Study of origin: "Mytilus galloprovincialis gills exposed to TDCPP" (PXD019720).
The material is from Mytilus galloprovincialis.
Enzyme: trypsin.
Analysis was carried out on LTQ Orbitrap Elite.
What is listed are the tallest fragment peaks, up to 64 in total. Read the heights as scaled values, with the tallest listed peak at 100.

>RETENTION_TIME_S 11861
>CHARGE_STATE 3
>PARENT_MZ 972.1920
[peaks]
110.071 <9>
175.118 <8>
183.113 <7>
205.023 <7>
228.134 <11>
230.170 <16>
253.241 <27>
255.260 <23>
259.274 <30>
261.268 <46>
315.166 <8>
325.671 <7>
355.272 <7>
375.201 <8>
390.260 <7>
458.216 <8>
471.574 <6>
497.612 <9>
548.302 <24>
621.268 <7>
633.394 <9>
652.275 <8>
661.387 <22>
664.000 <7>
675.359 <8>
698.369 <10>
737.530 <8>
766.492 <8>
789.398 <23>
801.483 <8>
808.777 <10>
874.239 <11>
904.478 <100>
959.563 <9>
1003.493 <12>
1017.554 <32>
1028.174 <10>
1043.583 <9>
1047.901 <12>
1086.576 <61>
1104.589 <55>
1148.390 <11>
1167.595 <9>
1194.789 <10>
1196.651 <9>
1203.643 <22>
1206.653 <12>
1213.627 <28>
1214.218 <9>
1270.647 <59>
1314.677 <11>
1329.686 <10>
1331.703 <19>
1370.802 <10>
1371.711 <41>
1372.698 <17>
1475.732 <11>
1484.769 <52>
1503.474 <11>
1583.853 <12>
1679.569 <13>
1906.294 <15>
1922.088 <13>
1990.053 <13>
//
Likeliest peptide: unknown